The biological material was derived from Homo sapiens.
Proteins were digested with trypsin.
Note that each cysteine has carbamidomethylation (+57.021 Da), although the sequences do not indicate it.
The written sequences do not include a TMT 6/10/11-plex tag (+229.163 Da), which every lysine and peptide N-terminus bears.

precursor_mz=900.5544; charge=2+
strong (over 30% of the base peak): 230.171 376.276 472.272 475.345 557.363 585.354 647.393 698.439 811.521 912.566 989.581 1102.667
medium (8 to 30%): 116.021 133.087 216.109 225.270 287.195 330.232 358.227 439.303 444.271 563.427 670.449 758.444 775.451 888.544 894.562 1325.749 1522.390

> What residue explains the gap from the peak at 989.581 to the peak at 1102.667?
The gap equals 113.086 and corresponds to leucine or isoleucine (L/I), which has a residue mass of 113.084.

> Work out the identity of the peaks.
376.276: y1 +K, 475.345: y2 +V, 647.393: y4 +GD, 775.451: y5 +Q, 888.544: y6 +L, 989.581: y7 +T, 1102.667: y8 +L, 287.195: b1 +G, 358.227: b2 +A, 472.272: b3 +N, 585.354: b4 +L, 698.439: b5 +L, 811.521: b6 +L, 912.566: b7 +T, 1325.749: b11, 894.562: b7-H2O, 330.232: a2, 444.271: a3, 557.363: a4, 670.449: a5, 230.171: tag ion

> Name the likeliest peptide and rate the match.
  GANLLLTLQGDVK | 99%

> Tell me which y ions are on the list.
y1, y2, y4, y5, y6, y7 and y8.

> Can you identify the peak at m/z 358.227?
m/z 358.227 is b2: the first 2 residues (GA), charge 1+.

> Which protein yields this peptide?
Mitogen-activated protein kinase kinase kinase kinase 2 (MAP4K2, Q12851), residues 139 to 151.